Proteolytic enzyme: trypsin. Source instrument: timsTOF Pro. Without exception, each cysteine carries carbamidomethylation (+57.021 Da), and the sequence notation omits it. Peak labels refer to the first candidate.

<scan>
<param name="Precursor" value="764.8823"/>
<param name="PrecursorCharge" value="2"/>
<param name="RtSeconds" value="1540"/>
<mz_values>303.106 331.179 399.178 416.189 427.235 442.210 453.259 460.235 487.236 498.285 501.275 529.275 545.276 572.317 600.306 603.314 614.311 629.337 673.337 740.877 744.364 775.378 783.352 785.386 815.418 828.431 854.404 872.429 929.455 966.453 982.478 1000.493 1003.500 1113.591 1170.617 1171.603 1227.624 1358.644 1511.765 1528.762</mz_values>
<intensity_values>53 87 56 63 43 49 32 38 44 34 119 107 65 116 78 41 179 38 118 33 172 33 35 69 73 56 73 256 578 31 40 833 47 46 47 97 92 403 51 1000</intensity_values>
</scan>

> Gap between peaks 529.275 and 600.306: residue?
Here the gap is 71.031, a match for alanine (A) with its residue mass of 71.037.

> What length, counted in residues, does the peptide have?
A total of 18 residues.

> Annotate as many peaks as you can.
b_5: 416.19
b_6: 529.28
y_5: 545.28
a_7: 572.32
b_7: 600.31
y_15^2: 614.31
y_7: 673.34
y_8: 744.36
b_10: 785.39
y_9: 815.42
y_10: 872.43
y_11: 929.46
y_12: 1000.49
y_13: 1113.59
y_14: 1170.62
y_15: 1227.62
y_16: 1358.64
precursor: 1528.76

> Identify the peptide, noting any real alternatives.
GIMGGIAGGAAGAFGGHK
Confidence: high, 99%
Could also be: none close